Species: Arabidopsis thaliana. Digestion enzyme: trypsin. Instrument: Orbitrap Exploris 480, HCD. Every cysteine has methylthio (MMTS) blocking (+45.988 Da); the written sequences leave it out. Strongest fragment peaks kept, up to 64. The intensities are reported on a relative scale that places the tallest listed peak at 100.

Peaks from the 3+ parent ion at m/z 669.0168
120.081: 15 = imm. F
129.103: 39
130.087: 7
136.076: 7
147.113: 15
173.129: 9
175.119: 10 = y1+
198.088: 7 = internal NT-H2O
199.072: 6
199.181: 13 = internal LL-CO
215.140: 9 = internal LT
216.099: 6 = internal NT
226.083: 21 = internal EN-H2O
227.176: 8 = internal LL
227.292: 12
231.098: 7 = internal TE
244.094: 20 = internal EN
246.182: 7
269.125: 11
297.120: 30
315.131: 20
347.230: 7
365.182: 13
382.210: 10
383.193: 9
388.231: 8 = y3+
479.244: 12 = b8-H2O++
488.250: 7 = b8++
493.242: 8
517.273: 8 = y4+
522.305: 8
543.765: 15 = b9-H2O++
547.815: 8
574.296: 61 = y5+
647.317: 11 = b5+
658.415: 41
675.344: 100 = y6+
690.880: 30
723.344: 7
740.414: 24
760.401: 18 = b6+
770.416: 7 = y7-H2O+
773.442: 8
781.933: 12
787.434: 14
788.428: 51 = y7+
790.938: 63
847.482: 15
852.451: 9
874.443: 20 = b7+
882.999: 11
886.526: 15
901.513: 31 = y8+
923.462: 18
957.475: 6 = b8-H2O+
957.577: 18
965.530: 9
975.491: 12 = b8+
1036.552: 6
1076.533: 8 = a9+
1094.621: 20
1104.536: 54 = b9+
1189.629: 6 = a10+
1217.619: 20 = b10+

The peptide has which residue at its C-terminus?
That is arginine (R).

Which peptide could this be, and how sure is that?
1. FVRDELNTELLTGENVR, 99%

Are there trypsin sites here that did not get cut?
1 altogether: after R3.